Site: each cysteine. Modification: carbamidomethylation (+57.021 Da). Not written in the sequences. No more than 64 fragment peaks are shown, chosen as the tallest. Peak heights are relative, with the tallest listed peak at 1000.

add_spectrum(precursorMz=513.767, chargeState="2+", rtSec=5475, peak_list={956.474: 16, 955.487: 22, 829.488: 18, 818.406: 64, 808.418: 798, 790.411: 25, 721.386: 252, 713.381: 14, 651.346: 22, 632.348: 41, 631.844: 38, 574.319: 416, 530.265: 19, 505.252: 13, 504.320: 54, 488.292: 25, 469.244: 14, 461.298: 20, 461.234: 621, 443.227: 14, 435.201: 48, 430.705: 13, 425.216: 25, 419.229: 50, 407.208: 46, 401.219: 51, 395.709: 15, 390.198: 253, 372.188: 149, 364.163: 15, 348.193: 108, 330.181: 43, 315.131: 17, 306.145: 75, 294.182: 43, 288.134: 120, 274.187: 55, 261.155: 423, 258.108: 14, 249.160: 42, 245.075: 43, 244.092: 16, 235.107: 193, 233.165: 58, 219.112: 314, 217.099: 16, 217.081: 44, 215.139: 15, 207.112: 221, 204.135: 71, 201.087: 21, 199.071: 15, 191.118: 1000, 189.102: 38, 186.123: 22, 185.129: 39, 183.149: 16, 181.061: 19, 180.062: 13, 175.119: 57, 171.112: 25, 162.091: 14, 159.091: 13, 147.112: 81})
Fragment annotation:
| m/z | ion |
|---|---|
| 147.11 | y1 |
| 185.13 | int IA |
| 186.12 | y2-H2O |
| 191.12 | a2 |
| 201.09 | int AE |
| 204.14 | y2 |
| 207.11 | int FS-CO |
| 217.10 | int FS-H2O |
| 219.11 | b2 |
| 235.11 | int FS |
| 244.09 | int EGG |
| 258.11 | int AEG |
| 261.16 | y3 |
| 288.13 | b3-H2O |
| 306.15 | b3 |
| 315.13 | int AEGG |
| 330.18 | int SFI-H2O |
| 348.19 | int SFI |
| 372.19 | y4-H2O |
| 390.20 | y4 |
| 395.71 | y8-H2O 2+ |
| 419.23 | int SFIA |
| 435.20 | b4-H2O |
| 443.23 | y5-H2O |
| 461.23 | y5 |
| 469.24 | y9-H2O 2+ |
| 505.25 | prec-NH3 2+ |
| 574.32 | y6 |
| 721.39 | y7 |
| 790.41 | y8-H2O |
| 808.42 | y8 |
| 955.49 | y9 |
Top hit: AFSFIAEGGK
Certainty: near certain, 99%
Competing matches: nothing close
Modifications: none
Matched intensity: 85%
Backbone bonds with an ion: 9 of 9
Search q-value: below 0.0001
Order not shown by the fragments: none

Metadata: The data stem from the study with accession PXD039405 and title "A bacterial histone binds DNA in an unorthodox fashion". Sample details: organism: Bdellovibrio bacteriovorus; material: cells; extract: whole cell extract; method: Q Exactive, HCD, 120 min gradient. Proteolytic enzyme: trypsin. Fragmentation | HCD.